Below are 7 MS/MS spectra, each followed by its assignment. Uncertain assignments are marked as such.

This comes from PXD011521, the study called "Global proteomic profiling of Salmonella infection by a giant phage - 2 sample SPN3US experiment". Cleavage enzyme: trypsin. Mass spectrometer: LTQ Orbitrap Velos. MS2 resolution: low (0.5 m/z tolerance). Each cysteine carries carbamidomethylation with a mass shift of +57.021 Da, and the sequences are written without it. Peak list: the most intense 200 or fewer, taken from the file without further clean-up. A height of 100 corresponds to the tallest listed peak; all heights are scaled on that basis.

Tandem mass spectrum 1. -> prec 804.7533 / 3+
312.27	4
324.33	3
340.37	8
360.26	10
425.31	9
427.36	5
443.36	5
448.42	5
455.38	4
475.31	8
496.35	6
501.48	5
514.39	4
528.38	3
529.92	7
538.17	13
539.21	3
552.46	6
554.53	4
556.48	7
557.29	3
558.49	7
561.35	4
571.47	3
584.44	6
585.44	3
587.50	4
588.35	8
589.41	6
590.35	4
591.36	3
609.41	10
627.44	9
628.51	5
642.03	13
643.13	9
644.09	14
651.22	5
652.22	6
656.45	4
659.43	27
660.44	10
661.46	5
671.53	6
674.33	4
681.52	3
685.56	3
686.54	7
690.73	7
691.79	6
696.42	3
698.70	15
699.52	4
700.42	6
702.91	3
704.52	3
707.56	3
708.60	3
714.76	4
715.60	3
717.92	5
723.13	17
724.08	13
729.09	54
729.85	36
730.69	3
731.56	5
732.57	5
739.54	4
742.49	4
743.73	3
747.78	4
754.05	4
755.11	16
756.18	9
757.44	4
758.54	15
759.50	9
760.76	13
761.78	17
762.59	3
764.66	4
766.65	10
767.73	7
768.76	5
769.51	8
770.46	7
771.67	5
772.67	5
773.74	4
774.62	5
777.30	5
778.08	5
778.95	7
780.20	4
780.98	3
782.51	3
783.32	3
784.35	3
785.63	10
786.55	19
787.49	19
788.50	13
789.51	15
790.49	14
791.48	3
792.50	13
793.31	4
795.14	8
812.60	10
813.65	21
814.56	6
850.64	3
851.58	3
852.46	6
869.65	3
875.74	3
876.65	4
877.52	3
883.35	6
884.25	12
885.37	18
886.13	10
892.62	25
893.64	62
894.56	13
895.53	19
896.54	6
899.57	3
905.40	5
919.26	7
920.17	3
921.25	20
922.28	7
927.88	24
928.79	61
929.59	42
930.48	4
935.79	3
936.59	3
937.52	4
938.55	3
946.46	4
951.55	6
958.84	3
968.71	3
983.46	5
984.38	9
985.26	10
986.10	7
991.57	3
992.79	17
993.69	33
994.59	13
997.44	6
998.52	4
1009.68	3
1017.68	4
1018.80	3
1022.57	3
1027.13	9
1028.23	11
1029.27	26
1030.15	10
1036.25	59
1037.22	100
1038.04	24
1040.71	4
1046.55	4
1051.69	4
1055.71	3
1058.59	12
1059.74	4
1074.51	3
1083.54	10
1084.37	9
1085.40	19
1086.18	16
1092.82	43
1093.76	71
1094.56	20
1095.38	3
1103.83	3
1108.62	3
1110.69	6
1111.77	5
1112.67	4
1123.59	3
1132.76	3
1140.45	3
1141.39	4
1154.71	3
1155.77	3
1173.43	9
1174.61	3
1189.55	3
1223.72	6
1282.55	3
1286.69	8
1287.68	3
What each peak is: 360.26 y3 +NAR, 475.31 y4 +D, 588.35 y5 +L, 659.43 y6 +A, 758.54 y7 +V, 895.53 y8 +H, 1058.59 y9 +Y, 1173.43 y10 +D, 1286.69 y11 +L, 644.09 y11++, 813.65 y14++ +P[+15.9949]LI, 893.64 y15++ +C, 928.79 y16++ +A, 993.69 y17++ +E, 1037.22 y18++ +S, 1093.76 y19++ +L, 340.37 b3 +LLL, 427.36 b4 +S, 556.48 b5 +E, 627.44 b6 +A, 787.49 b7 +C, 1027.13 b18++, 609.41 b6-H2O, 769.51 b7-H2O, 557.29 b5 13C, 660.44 y6 13C, 896.54 y8 13C, 1059.74 y9 13C, 1174.61 y10 13C, 1287.68 y11 13C
Peptide call: LLLSEACP[+15.9949]LILDYHVALDNAR, probability 0.70

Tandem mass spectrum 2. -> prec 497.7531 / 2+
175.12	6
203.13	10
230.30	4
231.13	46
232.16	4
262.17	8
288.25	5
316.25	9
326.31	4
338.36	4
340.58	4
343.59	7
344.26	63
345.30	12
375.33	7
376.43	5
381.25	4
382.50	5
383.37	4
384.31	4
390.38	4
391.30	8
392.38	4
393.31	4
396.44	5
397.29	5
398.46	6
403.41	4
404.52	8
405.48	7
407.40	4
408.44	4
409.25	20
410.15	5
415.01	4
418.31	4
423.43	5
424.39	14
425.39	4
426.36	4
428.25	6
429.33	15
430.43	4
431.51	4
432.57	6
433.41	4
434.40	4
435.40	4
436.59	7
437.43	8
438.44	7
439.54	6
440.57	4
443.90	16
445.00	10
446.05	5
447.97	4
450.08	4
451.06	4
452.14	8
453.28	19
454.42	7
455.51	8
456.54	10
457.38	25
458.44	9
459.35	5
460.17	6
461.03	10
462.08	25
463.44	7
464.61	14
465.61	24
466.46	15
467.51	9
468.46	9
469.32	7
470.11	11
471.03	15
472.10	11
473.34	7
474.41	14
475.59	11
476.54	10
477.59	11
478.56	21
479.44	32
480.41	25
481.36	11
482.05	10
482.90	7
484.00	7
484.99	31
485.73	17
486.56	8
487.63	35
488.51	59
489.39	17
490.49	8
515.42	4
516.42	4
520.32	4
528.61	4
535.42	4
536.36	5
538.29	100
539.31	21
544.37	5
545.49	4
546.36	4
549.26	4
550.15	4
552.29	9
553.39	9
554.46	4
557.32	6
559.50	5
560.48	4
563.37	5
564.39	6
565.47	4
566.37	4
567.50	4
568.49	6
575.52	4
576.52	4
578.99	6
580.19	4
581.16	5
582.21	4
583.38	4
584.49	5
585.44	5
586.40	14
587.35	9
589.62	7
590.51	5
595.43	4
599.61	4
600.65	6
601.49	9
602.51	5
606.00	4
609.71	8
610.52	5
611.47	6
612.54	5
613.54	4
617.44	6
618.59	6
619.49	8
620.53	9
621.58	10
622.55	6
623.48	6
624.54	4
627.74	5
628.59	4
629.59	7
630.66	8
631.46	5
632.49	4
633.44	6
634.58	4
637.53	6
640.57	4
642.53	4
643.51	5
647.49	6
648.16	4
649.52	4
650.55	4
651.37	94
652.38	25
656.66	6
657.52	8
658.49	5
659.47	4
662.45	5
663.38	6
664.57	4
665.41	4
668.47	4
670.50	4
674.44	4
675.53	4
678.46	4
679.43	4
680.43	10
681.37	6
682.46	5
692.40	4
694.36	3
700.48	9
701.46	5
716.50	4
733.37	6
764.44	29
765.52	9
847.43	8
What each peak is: no ion series assigned
Peptide call: not identified

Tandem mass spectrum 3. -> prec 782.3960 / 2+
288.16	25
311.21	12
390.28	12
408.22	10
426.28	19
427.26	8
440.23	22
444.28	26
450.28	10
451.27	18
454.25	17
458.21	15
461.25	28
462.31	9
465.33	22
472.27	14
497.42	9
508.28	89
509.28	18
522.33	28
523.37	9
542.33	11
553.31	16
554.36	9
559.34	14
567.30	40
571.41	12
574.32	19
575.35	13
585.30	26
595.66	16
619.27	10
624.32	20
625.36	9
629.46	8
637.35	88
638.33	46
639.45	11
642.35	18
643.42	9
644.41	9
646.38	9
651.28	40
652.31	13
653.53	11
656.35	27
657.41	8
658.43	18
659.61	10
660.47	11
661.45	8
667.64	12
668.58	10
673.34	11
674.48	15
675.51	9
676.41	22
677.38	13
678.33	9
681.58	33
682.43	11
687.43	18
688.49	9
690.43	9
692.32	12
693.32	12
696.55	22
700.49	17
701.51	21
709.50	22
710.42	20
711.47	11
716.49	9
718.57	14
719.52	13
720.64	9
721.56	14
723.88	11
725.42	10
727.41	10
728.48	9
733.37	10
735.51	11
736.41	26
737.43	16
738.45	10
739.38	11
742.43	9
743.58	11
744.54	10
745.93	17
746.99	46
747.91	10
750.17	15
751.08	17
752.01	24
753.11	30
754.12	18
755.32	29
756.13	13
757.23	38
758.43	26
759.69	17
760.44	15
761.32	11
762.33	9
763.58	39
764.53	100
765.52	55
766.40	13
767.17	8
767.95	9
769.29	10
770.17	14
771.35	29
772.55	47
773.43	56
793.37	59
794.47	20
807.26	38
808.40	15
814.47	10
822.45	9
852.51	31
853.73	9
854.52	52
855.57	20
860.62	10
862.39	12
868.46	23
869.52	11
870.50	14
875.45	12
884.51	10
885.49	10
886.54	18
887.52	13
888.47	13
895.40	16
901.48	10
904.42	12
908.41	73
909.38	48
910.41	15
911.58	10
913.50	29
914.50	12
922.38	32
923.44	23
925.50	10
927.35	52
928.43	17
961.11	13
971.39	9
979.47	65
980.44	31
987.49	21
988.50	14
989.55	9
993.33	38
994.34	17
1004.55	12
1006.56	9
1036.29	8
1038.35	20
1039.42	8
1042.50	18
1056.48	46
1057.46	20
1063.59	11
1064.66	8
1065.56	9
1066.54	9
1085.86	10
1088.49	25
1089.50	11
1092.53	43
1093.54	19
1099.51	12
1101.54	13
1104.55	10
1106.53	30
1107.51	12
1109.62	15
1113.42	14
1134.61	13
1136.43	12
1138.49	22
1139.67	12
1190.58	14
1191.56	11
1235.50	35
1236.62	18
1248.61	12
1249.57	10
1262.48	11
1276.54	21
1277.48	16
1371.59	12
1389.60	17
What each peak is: 288.16 y2 +LR, 451.27 y3 +Y, 508.28 y4 +G, 637.35 y5 +E, 736.41 y6 +V, 793.37 y7 +G, 908.41 y8 +D, 979.47 y9 +A, 1092.53 y10 +L, 1235.50 y11 +E[+14.0157], 472.27 b5, 585.30 b6 +L, 656.35 b7 +A, 771.35 b8 +D, 927.35 b10 +GV, 1056.48 b11 +E, 1113.42 b12 +G, 1276.54 b13 +Y, 1389.60 b14 +L, 567.30 b6-H2O, 1371.59 b14-H2O, 773.43 p-H2O++, 509.28 y4 13C, 638.33 y5 13C, 657.41 b7 13C, 737.43 y6 13C, 794.47 y7 13C, 909.38 y8 13C, 928.43 b10 13C, 980.44 y9 13C, 1057.46 b11 13C, 1093.54 y10 13C, 1236.62 y11 13C, 1277.48 b13 13C
Peptide call: GATVE[+14.0157]LADGVEGYLR, probability 0.85

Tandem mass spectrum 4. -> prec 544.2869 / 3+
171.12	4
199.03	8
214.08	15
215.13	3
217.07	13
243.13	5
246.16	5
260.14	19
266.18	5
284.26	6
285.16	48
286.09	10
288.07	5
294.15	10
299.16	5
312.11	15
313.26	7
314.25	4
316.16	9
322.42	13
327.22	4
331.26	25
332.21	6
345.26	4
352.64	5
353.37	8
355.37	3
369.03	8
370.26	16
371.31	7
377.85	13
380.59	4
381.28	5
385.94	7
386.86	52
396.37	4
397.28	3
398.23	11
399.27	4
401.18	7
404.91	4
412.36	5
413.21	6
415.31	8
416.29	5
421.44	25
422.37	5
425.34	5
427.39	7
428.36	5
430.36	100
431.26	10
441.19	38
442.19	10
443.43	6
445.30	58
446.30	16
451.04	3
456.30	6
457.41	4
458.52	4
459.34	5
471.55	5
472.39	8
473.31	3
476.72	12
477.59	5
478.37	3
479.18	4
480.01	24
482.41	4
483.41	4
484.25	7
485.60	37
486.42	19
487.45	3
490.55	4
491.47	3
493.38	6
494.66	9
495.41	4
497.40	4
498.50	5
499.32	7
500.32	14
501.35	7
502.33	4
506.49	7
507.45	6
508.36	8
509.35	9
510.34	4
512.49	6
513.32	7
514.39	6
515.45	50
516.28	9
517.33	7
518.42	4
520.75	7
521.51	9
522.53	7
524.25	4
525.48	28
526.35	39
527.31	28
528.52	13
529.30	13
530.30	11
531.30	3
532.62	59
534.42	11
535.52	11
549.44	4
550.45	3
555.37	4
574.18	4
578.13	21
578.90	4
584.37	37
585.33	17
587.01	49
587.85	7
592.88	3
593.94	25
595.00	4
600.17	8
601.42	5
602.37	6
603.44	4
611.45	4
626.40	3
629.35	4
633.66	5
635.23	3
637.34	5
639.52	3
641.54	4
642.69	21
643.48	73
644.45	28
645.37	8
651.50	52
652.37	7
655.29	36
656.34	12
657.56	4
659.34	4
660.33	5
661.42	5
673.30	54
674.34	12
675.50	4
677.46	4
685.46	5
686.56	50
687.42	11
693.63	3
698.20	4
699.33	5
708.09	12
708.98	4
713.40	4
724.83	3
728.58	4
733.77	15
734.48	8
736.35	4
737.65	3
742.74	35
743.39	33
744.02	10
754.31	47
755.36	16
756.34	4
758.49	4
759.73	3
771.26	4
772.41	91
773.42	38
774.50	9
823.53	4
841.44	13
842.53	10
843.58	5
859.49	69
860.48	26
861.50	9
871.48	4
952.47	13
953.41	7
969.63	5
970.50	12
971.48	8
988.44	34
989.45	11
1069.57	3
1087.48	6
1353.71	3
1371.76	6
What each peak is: 260.14 y2 +LK, 331.26 y3 +A, 445.30 y4 +N, 643.48 y6 +VV, 322.42 y6++, 859.49 y8 +SE, 480.01 y9++ +V, 515.45 y10++ +A, 587.01 y11++ +E[+14.0157], 651.50 y12++ +E, 708.09 y13++ +I, 217.07 b2 +ES, 602.37 b5 +IEE[+14.0157], 673.30 b6 +A, 988.44 b9 +VSE, 494.66 b9++, 1087.48 b10 +V, 593.94 b11++ +V, 1371.76 b13 +NA, 686.56 b13++, 742.74 b14++ +L, 526.35 y5-H2O, 312.11 b3-H2O, 441.19 b4-H2O, 655.29 b6-H2O, 970.50 b9-H2O, 377.85 b7-H2O++ or y7-H2O++, 386.86 y7++ or b7++, 421.44 b8-H2O++ or y8-H2O++, 430.36 b8++ or y8++, 772.41 b7 or y7, 841.44 b8-H2O or y8-H2O, 442.19 b4-H2O 13C, 446.30 y4 13C, 644.45 y6 13C, 656.34 b6-H2O 13C, 674.34 b6 13C, 860.48 y8 13C, 971.48 b9-H2O 13C, 989.45 b9 13C
Peptide call: ESIEE[+14.0157]AVSEVVNALK, probability 0.85

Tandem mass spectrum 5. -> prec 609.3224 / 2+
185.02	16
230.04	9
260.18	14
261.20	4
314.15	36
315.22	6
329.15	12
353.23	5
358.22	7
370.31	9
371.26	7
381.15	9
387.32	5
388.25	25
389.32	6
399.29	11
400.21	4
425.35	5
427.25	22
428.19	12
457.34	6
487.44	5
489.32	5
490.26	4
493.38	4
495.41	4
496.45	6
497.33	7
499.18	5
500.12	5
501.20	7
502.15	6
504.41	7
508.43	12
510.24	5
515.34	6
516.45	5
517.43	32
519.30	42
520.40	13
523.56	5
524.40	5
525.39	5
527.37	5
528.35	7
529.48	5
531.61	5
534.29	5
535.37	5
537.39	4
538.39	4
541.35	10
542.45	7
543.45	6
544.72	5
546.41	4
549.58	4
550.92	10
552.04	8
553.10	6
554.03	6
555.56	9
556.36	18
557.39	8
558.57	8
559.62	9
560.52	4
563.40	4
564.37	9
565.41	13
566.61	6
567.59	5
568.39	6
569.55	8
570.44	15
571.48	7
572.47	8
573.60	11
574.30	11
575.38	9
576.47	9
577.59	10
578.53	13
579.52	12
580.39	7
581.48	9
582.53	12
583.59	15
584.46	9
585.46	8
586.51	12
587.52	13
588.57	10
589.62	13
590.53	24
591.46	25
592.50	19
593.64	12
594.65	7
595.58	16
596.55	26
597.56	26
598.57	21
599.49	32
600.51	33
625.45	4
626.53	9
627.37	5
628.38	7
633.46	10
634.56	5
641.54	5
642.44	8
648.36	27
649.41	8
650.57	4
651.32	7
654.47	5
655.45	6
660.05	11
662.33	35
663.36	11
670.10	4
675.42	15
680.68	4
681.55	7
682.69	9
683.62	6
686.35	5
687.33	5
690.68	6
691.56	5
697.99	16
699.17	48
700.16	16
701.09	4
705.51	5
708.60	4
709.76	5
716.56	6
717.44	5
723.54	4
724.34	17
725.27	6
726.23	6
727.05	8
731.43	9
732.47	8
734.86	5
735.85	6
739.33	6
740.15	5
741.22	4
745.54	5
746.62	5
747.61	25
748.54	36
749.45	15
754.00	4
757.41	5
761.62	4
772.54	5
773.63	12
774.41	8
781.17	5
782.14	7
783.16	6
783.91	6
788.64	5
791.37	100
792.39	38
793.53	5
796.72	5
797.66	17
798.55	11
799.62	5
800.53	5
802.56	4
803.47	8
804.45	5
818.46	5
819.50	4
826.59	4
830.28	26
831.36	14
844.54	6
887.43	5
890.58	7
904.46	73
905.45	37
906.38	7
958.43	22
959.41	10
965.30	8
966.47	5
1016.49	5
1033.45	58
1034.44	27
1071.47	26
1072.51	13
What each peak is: 260.18 y2 +LK, 388.25 y3 +Q, 519.30 y4 +M, 648.36 y5 +E, 791.37 y6 +E[+14.0157], 904.46 y7 +I, 1033.45 y8 +E, 517.43 y8++, 185.02 b2 +AL, 314.15 b3 +E, 427.25 b4 +I, 830.28 b7 +E[+14.0157]EM, 958.43 b8 +Q, 1071.47 b9 +L, 1016.49 y8-NH3, 399.29 a4, 600.51 p-H2O++, 389.32 y3 13C, 520.40 y4 13C, 649.41 y5 13C, 792.39 y6 13C, 831.36 b7 13C, 905.45 y7 13C, 959.41 b8 13C, 1034.44 y8 13C, 1072.51 b9 13C
Peptide call: ALEIE[+14.0157]EMQLK, probability 0.55; else ALEIEE[+14.0157]MQLK, probability 0.35

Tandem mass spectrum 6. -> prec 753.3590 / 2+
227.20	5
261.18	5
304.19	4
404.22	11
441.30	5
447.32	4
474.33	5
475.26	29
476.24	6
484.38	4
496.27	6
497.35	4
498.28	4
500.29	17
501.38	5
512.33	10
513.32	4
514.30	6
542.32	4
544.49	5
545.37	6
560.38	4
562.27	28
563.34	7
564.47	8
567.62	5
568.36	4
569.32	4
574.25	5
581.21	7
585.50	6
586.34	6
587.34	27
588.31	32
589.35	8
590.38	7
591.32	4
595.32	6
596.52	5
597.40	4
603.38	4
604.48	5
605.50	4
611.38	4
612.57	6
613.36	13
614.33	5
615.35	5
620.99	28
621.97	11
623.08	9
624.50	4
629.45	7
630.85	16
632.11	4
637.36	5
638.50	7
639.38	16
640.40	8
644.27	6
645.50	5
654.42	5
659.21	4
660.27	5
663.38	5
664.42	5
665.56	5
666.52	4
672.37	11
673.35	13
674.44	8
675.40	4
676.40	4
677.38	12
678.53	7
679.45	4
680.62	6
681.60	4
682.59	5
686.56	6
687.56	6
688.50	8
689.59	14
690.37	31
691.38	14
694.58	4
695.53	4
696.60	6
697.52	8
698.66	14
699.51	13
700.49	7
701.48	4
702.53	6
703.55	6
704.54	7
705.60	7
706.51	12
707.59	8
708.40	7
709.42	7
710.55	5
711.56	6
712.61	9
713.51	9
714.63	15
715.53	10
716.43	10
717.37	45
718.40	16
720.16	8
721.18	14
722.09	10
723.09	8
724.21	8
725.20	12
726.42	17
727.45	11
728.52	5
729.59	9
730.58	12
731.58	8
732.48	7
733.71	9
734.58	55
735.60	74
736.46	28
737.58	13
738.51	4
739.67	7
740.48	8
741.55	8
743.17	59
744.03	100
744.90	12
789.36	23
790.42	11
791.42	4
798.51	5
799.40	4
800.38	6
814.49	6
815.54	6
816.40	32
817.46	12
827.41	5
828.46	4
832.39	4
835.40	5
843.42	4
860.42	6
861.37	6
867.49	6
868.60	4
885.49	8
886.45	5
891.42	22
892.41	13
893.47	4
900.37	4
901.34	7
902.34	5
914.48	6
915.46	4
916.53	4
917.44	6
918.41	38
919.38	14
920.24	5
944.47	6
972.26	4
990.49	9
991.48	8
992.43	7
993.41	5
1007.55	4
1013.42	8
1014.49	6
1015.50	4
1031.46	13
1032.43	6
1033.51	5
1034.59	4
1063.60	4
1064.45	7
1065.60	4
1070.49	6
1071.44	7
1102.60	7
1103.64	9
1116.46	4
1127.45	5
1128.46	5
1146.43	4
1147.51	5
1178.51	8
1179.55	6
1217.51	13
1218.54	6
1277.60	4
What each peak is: 304.19 y2 +ER, 690.37 y6, 789.36 y7 +V, 918.41 y8 +E, 1102.60 y10 +AL, 1217.51 y11 +D, 404.22 b3 +[+26.0157]-VYD, 588.31 b5 +AL, 717.37 b6 +E, 816.40 b7 +V, 917.44 b8 +T, 672.37 y6-H2O, 673.35 y6-NH3, 1070.49 b10-H2O, 261.18 a2, 475.26 y4 or b4, 1013.42 b9-H2O or y9-H2O, 1031.46 y9 or b9, 744.03 p-H2O++, 691.38 y6 13C, 718.40 b6 13C, 790.42 y7 13C, 817.46 b7 13C, 919.38 y8 13C, 1218.54 y11 13C
Peptide call: [+26.0157]-VYDALEVTNGNER, probability 0.80

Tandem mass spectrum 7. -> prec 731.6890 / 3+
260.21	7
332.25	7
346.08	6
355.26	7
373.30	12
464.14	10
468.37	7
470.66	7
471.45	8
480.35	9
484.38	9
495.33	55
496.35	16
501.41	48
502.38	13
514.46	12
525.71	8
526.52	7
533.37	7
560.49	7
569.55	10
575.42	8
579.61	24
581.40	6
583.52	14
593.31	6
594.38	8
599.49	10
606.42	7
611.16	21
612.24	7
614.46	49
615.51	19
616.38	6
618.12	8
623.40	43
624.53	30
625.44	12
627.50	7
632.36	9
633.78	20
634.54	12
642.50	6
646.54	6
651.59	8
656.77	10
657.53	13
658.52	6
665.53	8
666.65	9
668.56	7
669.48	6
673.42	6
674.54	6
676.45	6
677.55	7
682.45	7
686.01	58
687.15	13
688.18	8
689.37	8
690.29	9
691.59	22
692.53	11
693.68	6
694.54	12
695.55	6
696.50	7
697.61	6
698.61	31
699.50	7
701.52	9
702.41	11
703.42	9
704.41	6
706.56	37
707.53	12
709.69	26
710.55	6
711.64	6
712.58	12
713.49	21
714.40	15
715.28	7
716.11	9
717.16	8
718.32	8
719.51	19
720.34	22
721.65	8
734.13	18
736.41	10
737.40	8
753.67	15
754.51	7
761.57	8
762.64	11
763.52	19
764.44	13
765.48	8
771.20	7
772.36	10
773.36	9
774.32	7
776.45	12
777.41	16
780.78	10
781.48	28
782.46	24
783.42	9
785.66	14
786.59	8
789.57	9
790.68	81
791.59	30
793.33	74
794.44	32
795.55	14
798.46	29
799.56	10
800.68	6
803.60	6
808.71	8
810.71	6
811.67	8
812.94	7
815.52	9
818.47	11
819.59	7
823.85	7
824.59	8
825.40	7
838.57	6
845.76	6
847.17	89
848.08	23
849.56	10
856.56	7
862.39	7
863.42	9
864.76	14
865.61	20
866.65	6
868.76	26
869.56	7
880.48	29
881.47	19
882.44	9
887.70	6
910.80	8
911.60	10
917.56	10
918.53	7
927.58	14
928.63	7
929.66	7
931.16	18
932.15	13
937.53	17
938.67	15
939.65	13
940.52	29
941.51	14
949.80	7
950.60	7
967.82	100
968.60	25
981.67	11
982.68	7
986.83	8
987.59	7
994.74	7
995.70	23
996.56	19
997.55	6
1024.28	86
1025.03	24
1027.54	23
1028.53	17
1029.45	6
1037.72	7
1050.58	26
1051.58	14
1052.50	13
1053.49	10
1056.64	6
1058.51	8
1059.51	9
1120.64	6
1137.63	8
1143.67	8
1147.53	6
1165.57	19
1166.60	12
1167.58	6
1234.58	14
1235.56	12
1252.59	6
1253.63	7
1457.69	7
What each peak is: 332.25 y3 +QGK, 495.33 y4 +Y, 623.40 y5 +Q, 736.41 y6 +I, 793.33 y7 +G, 940.52 y8 +F, 1027.54 y9 +S, 599.49 y11++ +GL, 706.56 y13++ +VD, 464.14 b4, 781.48 b7 +FGL, 880.48 b8 +V, 1165.57 b11 +DGL, 583.52 b11++, 1252.59 b12 +S, 785.66 b15++ +FGI, 849.56 b16++ +Q, 931.16 b17++ +Y, 593.31 b5-H2O, 863.42 b8-NH3, 1234.58 b12-H2O, 776.45 y7-NH3 or b15-H2O++, 496.35 y4 13C, 794.44 y7 13C, 881.47 b8 13C, 941.51 y8 13C, 1028.53 y9 13C, 1166.60 b11 13C, 1235.56 b12-H2O 13C
Peptide call: NSDFFGLVDGLSFGIQYQGK with an M+1 precursor, probability 0.90